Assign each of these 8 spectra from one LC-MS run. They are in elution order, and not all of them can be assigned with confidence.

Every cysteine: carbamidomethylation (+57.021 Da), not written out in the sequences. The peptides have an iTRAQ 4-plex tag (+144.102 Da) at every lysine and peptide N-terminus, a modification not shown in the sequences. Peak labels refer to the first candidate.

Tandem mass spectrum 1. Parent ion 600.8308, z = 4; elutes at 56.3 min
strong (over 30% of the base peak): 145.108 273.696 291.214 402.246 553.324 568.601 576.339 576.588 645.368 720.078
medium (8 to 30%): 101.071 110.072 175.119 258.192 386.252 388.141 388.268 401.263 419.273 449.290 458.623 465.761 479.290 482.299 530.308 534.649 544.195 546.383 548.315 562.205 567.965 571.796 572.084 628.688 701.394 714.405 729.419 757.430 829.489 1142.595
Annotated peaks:
y1	291.214
y2	419.273
y3	548.315
y4	645.368
b1	258.192
b2	386.252
b5	701.394
b8+++	458.623
b9+++	482.299
y2-H2O	401.263
y2-NH3	402.246
y3-H2O	530.308
b12-H3PO4++	829.489
p-H3PO4++++	576.339
imm. Q	101.071
intact tag	145.108
p-H3PO4++++ isotope	576.588
Best hit: LQVTDKKQASGS(+79.97)PEQK
Certainty: low
Lower-ranked matches: LQVTDKKQAS(+79.97)GSPEQK, very low
Localization is not certain.

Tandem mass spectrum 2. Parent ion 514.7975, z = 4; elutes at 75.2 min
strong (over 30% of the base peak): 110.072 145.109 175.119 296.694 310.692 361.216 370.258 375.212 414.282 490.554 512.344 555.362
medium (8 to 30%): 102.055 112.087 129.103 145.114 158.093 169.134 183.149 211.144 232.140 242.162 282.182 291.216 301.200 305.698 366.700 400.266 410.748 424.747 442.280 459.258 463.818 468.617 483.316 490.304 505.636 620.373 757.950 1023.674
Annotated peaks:
y1	175.119
y5	555.362
y6++	414.282
y7++	463.818
y8	1023.674
y8++	512.344
y1-NH3	158.093
b3-H3PO4	483.316
b3-H3PO4++	242.162
b4-H3PO4	620.373
b4-H3PO4++	310.692
b5-H3PO4++	375.212
b6-H3PO4++	424.747
p-H3PO4++++	490.304
internal-PI-CO	183.149
internal-PI	211.144
internal-PIA	282.182
internal-KP	370.258
imm. E	102.055
imm. H	110.072
imm. R-NH3	112.087
intact tag	145.109
p-H3PO4++++ isotope	490.554
Best hit: RIS(+79.97)HEVSPVKPIAVR
Certainty: very high
Lower-ranked matches: n/a

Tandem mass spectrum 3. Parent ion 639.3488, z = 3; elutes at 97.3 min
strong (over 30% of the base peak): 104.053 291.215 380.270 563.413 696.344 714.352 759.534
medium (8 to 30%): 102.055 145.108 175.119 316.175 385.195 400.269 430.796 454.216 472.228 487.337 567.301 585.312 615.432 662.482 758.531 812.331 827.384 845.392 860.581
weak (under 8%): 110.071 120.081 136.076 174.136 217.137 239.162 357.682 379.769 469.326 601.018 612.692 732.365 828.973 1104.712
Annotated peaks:
y1	291.215
y2	563.413
y3	662.482
y4	759.534
y4++	380.270
y5	860.581
y5++	430.796
y6++	487.337
y7	1104.712
b2	316.175
b6	812.331
b3-H3PO4	385.195
b4-H3PO4	472.228
b5-H3PO4	585.312
b6-H3PO4	714.352
b7-H3PO4	845.392
a1	174.136
internal-PVK	469.326
imm. E	102.055
imm. M	104.053
intact tag	145.108
Best hit: GNS(+79.97)SLEMLTPVKK
Certainty: moderate
Lower-ranked matches: GNSS(+79.97)LEMLTPVKK, very low
Localization is not certain.

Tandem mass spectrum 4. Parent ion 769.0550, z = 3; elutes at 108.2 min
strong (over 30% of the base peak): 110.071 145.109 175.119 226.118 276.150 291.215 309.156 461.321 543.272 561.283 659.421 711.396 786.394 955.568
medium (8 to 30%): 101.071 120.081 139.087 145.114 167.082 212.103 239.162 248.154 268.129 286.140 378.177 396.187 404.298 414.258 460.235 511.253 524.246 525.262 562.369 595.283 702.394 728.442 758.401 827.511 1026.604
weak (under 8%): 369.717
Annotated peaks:
y1	291.215
y2	404.298
y3	461.321
y4	562.369
y5	659.421
b1	276.150
b3	460.235
b4	561.283
b6	786.394
y6-H3PO4	728.442
y7-H3PO4	827.511
y7-H3PO4++	414.258
y9-H3PO4	955.568
y10-H3PO4	1026.604
y14-H3PO4++	711.396
b4-H2O	543.272
a1	248.154
a6	758.401
internal-PN	212.103
internal-PQ	226.118
internal-PST-H2O	268.129
internal-PST	286.140
internal-PPN	309.156
internal-PPNS	396.187
internal-PSTPQ	511.253
internal-PPNSAG	524.246
imm. Q	101.071
intact tag	145.109
Best hit: MPSTPQPPNSAGAVS(+79.97)PTGIK
Certainty: very high
Lower-ranked matches: n/a

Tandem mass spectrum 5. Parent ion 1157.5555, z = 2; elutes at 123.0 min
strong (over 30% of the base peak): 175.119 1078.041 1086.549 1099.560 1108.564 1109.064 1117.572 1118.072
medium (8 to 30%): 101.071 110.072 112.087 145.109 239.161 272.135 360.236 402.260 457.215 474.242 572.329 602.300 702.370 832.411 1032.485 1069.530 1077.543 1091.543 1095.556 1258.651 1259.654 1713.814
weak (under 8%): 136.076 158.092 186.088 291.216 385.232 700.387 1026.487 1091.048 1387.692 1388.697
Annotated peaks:
y1	175.119
y4	474.242
y5	602.300
y7	832.411
y9	1032.485
y11	1258.651
y12	1387.692
b2	402.260
y1-NH3	158.092
y2-NH3	272.135
y4-NH3	457.215
y15-H3PO4	1713.814
b2-NH3	385.232
b4-H3PO4	572.329
b5-H3PO4	700.387
p-H3PO4++	1108.564
imm. Q	101.071
imm. R-NH3	112.087
intact tag	145.109
p-H3PO4++ isotope	1109.064
y11 isotope	1259.654
y12 isotope	1388.697
Best hit: TRTS(+79.97)QEELLAEMVQGQNR
Certainty: high
Lower-ranked matches: TRT(+79.97)SQEELLAEMVQGQNR, very low
Localization is not certain.

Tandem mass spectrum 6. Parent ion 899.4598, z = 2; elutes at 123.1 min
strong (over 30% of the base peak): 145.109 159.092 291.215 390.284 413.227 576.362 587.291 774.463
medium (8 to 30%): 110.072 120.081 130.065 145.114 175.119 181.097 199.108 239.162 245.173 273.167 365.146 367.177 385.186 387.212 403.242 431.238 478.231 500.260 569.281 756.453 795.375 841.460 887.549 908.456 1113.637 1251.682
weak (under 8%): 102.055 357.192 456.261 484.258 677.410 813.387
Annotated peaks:
y1	291.215
y2	390.284
y3	576.362
y4	677.410
y5	774.463
y6	887.549
y8	1113.637
b1	273.167
b3	431.238
y5-H2O	756.453
b3-H2O	413.227
b4-H2O	500.260
b5-H3PO4	587.291
b7-H3PO4	813.387
a1	245.173
a3	403.242
internal-PT-H2O	181.097
internal-PT	199.108
internal-PTW-H2O	367.177
internal-PTW	385.186
internal-PTWV	484.258
imm. E	102.055
imm. W	159.092
intact tag	145.109
Best hit: QGTSS(+79.97)PELPTWVK
Certainty: low
Lower-ranked matches: QGTS(+79.97)SPELPTWVK, low
Localization is not certain.

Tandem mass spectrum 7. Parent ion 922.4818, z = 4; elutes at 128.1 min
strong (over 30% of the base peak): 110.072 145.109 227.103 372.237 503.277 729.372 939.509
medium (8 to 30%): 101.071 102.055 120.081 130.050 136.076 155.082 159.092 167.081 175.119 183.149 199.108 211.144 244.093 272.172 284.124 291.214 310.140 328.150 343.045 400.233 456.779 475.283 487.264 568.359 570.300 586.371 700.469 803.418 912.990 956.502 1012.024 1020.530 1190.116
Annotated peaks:
y1	175.119
y2	272.172
y4	700.469
y6++	456.779
b2	372.237
b3	503.277
b5	729.372
b7	939.509
y15-H3PO4++	912.990
y16-H3PO4++	956.502
y17-H3PO4++	1020.530
y20-H3PO4++	1190.116
a3	475.283
internal-GP	155.082
internal-PL-CO	183.149
internal-PT	199.108
internal-PL	211.144
internal-PE	227.103
internal-GPE	284.124
imm. Q	101.071
imm. E	102.055
intact tag	145.109
Best hit: VQMPEPLLTGPEIQSPTSTEQSVT(+79.97)PDRKPR
Certainty: very low
Lower-ranked matches: VQMPEPLLTGPEIQSPTSTEQS(+79.97)VTPDRKPR, very low; VQMPEPLLTGPEIQSPTS(+79.97)TEQSVTPDRKPR, very low; VQMPEPLLTGPEIQSPT(+79.97)STEQSVTPDRKPR, very low
Localization is not certain.

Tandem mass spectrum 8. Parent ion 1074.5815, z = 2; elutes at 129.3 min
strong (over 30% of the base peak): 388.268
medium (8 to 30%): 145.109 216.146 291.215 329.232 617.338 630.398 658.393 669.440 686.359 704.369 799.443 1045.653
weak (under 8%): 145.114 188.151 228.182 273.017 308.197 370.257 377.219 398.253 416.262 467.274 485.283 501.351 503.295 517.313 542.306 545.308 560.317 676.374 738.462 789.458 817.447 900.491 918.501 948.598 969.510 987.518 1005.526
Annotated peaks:
y1	291.215
y2	388.268
y3	501.351
y5	669.440
b1	216.146
b2	329.232
b3	416.262
b4	503.295
b5	560.317
b6	617.338
b7	704.369
b8	817.447
b9	918.501
b10	1005.526
y2-H2O	370.257
y6-H3PO4	738.462
y8-H3PO4	948.598
y9-H3PO4	1045.653
b3-H2O	398.253
b4-H2O	485.283
b5-H2O	542.306
b7-H2O	686.359
b8-H2O	799.443
b9-H2O	900.491
b10-H2O	987.518
a1	188.151
a7	676.374
a8	789.458
internal-PPL	308.197
intact tag	145.109
Best hit: ALSSGGSITSPPLS(+79.97)PALPK
Certainty: very high
Lower-ranked matches: n/a

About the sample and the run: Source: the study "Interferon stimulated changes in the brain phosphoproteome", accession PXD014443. Source organism: Mus musculus. Sample details: material: primary astrocytes; extract: singly phosphorylated peptides; fraction: 2. The digestion used trypsin. The instrument in this experiment was Q Exactive.